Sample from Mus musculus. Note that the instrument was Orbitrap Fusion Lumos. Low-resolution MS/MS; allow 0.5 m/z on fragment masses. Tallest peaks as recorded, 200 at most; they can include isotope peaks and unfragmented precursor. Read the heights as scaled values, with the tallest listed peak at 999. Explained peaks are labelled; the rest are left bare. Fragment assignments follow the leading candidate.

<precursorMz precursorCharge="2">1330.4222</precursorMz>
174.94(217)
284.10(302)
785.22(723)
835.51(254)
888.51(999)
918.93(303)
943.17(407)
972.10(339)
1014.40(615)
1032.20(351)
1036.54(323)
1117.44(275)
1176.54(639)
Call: no confident match